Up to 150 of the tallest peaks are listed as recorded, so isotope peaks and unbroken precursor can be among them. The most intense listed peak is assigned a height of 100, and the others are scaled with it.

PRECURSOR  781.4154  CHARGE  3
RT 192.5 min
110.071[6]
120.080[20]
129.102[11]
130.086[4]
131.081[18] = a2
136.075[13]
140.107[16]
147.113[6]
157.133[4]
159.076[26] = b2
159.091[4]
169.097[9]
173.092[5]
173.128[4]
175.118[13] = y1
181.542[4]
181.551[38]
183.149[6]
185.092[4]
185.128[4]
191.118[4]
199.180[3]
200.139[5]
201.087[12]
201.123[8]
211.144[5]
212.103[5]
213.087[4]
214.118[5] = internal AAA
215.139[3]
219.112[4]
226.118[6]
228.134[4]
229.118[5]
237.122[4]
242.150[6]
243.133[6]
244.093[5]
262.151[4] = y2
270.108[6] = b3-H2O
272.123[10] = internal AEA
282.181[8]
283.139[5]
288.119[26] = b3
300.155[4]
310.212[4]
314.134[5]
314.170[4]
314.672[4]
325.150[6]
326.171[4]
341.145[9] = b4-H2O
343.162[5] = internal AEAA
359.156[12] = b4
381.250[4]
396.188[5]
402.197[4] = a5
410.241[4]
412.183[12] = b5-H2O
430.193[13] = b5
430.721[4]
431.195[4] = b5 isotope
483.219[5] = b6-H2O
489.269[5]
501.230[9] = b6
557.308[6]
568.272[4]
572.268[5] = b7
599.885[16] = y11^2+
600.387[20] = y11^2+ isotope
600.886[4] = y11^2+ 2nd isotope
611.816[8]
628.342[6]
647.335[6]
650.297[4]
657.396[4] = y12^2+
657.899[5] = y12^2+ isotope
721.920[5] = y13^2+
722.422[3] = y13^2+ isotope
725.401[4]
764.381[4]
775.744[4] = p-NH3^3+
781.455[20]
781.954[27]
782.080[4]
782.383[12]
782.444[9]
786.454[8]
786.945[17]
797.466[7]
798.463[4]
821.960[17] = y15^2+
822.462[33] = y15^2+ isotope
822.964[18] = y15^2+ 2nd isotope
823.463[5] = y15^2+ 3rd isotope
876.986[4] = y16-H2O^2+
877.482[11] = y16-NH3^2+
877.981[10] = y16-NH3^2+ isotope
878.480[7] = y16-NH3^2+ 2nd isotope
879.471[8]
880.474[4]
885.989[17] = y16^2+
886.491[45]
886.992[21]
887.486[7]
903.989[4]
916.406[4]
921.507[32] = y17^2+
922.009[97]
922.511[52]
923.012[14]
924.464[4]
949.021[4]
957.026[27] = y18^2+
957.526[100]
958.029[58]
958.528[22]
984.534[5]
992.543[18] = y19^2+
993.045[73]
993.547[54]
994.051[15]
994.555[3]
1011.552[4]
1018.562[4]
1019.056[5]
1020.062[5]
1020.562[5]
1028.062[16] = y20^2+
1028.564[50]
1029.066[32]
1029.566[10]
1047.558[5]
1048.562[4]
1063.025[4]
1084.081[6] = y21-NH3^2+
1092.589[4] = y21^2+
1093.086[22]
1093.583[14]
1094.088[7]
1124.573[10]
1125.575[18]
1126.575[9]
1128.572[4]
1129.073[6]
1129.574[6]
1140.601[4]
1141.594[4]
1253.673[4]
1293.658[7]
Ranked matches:
- SAEAAAAQAEEDLRASLLAVLSR - secure
Theoretical neutral mass: 2341.2238 Da | Bond coverage: 12 of 22 | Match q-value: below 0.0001 | Protein match: Torsin-4A (TOR4A, Q9NXH8) | Precursor neutral mass: 2341.224 Da | Residues whose order the peaks leave open: S1-A2, A9-E10, L13-L21

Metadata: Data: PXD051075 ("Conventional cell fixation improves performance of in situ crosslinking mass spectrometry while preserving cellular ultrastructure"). Species in the dataset: Escherichia coli and Homo sapiens. Recorded for this sample: strain: A549; material: cells; treatment: 4% formaldehyde fixation; dose: 1 mM labeling reagent; time: 30 min labeling; medium: Ham's F-12K with 10% FBS. Digestion: trypsin. Instrument: Orbitrap Eclipse; fragmentation: HCD.